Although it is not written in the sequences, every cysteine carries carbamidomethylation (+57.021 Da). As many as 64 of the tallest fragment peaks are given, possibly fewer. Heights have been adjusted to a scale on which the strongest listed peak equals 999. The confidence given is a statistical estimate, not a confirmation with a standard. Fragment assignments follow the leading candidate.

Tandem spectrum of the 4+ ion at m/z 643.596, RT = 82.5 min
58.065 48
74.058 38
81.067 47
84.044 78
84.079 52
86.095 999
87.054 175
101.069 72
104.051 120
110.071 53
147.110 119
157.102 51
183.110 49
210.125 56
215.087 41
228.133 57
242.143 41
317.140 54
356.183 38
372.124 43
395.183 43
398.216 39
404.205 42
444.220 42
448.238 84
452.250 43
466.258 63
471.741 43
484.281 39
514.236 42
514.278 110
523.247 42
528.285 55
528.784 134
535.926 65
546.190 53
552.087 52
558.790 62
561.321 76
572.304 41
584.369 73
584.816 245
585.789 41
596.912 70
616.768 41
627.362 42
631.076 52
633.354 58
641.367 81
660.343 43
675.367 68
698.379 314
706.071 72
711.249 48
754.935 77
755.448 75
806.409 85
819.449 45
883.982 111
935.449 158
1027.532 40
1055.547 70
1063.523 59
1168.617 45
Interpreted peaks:
448.24 y4
561.32 y5 +L
675.37 y6 +N
806.41 y7 +M
935.45 y8 +E
1063.52 y9 +Q
471.74 b8^2
1055.55 b9 +L
528.29 b9^2
1168.62 b10 +L
584.82 b10^2
641.37 b11^2 +L
698.38 b12^2 +N
754.94 b13^2 +L
523.25 y9-H2O^2
228.13 LN internal
398.22 FLH internal
84.04 Imm-E-H2O
84.08 Imm-K-NH3
86.10 Imm-L/I
104.05 Imm-M
110.07 Imm-H
Peptide call: KVFLHSDDLLLNLQEMNLETAK (prob. 0.99)
Intensity explained: 54%
Measured neutral mass: 2570.355 Da
Stretches of unproven order: K1-D8, E19-K22

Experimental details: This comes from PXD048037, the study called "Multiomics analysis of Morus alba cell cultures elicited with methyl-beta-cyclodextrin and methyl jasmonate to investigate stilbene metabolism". organism=Morus alba. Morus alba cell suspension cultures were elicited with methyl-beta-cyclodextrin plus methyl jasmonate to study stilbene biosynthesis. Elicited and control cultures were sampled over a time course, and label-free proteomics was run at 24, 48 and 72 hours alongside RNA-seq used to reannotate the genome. Recorded for this sample: material: suspension culture cells; extract: total protein, phenol extraction, tryptic digest; time: 24 h. Digest: trypsin. Fragmentation: CID; instrument: 6550 iFunnel Q-TOF LC/MS.